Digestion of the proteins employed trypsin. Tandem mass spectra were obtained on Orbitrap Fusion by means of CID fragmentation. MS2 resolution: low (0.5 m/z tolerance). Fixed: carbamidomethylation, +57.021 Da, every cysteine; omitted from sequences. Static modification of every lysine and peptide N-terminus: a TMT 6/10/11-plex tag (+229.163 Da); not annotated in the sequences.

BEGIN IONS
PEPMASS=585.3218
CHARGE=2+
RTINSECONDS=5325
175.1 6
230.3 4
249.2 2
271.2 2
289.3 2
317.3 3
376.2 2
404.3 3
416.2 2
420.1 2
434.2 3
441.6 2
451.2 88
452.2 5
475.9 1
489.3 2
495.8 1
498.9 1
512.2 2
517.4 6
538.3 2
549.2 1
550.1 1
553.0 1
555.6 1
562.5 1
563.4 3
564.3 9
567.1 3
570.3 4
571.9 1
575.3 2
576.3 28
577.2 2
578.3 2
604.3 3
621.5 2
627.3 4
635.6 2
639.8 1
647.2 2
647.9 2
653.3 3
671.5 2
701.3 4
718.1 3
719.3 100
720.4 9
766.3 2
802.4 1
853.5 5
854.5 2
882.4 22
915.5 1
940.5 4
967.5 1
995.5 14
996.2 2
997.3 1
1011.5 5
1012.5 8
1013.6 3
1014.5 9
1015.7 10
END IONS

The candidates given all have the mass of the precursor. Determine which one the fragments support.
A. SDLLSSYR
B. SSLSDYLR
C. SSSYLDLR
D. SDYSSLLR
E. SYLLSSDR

Pick B, SSLSDYLR.

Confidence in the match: high
Assignments: {"y1": 175.1, "y3": 451.2, "y5": 653.3, "y7": 853.5, "b1": 317.3, "b2": 404.3, "b3": 517.4, "b4": 604.3, "b5": 719.3, "b6": 882.4, "b7": 995.5, "y2-NH3": 271.2, "y3-NH3": 434.2, "b5-H2O": 701.3, "prec-H2O²⁺": 576.3, "y3 M+1": 452.2, "b5 M+1": 720.4, "y7 M+1": 854.5}